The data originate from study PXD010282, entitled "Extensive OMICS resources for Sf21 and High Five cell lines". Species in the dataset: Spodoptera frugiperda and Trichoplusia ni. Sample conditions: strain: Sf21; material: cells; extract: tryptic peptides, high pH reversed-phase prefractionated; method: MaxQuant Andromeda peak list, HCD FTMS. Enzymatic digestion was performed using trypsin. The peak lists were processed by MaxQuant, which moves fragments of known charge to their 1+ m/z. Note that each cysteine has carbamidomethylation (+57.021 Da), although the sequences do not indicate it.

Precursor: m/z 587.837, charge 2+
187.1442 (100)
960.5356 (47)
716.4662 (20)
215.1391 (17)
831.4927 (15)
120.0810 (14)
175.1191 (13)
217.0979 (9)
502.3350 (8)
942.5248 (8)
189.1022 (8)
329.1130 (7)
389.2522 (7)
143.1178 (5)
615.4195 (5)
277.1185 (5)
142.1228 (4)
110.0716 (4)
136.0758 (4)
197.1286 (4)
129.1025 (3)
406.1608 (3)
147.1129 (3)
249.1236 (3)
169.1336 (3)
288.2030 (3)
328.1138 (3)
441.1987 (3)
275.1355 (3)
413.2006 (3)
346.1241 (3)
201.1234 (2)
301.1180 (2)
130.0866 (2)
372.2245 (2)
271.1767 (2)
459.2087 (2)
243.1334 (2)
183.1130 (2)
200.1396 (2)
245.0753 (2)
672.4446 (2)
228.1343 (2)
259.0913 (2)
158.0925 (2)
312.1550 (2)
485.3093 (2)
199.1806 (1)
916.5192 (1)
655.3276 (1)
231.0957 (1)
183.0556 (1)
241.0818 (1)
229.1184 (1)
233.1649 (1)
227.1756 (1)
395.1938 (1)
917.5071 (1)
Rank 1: TIEDTLLTIR
Match confidence: very strong
Mods: none | Calculated mass: 1173.6605 Da | Explained intensity: 72% | Bonds covered: 8 of 9 | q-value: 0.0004
Peak annotations: {"187.14": "a2", "960.54": "y8", "716.47": "y6", "215.14": "b2", "831.49": "y7", "175.12": "y1", "502.34": "y4", "942.52": "y8-H2O", "389.25": "y3", "615.42": "y5", "197.13": "b2-H2O", "288.20": "y2", "328.11": "internal EDT-H2O", "441.20": "b4-H2O", "346.12": "internal EDT", "372.22": "y3-NH3", "271.18": "y2-NH3", "459.21": "b4", "243.13": "internal IE", "245.08": "internal ED", "158.09": "y1-NH3", "485.31": "y4-NH3", "199.18": "internal LL-CO", "655.33": "b6-H2O", "227.18": "internal LL"}